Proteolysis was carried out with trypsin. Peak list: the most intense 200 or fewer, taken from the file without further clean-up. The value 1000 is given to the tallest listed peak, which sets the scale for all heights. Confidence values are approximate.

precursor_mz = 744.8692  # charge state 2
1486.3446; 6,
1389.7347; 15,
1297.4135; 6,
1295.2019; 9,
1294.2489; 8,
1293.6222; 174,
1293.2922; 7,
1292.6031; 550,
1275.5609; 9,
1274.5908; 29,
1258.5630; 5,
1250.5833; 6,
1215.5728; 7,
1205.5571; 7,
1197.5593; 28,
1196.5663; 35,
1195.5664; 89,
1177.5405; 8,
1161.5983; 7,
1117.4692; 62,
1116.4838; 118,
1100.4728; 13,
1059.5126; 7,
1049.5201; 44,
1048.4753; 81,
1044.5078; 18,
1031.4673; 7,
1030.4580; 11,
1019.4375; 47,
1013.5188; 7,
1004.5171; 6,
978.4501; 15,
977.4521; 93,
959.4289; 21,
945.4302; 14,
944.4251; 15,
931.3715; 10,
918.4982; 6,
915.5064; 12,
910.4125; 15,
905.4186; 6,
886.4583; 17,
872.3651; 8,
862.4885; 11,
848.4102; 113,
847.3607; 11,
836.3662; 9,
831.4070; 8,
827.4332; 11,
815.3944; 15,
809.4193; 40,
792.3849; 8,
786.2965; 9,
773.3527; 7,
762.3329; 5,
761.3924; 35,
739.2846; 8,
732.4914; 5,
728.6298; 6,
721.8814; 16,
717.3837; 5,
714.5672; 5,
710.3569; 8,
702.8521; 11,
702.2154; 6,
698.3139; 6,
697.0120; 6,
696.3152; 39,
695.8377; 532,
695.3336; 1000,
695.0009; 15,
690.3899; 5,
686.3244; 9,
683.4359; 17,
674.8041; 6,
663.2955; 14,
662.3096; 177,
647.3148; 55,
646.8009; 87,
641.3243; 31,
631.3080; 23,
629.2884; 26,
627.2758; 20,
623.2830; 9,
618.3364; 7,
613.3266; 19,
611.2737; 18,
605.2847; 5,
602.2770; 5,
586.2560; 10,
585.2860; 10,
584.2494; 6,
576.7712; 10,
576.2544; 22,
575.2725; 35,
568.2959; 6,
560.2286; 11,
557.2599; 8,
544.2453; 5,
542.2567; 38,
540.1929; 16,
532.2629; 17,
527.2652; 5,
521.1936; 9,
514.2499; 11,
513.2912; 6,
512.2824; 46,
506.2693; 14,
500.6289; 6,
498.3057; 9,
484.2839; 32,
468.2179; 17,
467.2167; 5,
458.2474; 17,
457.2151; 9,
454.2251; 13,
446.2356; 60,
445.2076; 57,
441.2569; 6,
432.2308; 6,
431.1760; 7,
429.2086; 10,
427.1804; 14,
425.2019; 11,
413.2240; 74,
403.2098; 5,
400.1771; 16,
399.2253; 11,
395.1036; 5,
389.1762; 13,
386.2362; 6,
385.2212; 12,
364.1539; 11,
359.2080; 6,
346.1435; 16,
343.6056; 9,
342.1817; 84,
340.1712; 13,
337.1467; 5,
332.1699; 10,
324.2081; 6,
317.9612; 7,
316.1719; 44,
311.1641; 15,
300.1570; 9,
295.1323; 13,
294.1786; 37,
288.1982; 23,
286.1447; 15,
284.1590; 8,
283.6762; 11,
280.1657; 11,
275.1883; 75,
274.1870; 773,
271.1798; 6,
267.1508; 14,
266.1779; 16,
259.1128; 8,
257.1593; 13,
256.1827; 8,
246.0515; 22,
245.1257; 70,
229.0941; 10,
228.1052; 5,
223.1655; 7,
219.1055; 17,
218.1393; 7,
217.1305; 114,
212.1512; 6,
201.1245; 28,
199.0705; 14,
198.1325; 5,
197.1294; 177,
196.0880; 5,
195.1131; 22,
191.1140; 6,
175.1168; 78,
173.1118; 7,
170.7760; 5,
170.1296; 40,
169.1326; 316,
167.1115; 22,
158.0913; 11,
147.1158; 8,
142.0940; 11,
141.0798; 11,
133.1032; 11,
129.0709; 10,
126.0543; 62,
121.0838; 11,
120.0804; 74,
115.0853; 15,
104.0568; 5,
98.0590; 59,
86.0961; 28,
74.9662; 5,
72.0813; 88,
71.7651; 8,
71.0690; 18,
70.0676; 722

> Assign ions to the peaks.
ion	m/z
Imm-P	70.07
Imm-P iso1	71.07
Imm-V	72.08
Imm-F	120.08
Imm-F iso1	121.08
y1-NH3	158.09
a2	169.13
y1	175.12
PP internal	195.11
b2	197.13
b2 iso1	198.13
PF-CO internal	217.13
PF internal	245.13
y2-NH3	257.16
a3	266.18
y2	274.19
y2 iso1	275.19
b3	294.18
PPF internal	342.18
PPFA internal	413.22
y4-NH3	429.21
b4	441.26
PFAE internal	445.21
y4	446.24
a5	484.28
b5	512.28
b5 iso1	513.29
PPFAE internal	542.26
y5-H2O	557.26
y5	575.27
a6	613.33
PPFAES internal	629.29
PFAESV internal	631.31
b6	641.32
y12++	646.80
y6	662.31
y13-H2O++	686.32
y13++	695.33
y13++ iso1	695.84
b7-H2O	710.36
y7	761.39
b8-H2O	809.42
b8	827.43
y8-NH3	831.41
y8	848.41
y9-H2O	959.43
y9	977.45
y9 iso1	978.45
y10-H2O	1030.46
y10-H2O iso1	1031.47
y10	1048.48
y11-H2O	1177.54
y11	1195.57
y11 iso1	1196.57
y11 iso2	1197.56
b12	1215.57
y12-H2O	1274.59
y12-NH3	1275.56
y12	1292.60
y12 iso1	1293.62

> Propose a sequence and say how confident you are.
1) VPPFAESVSEGDVR (prob. 0.99)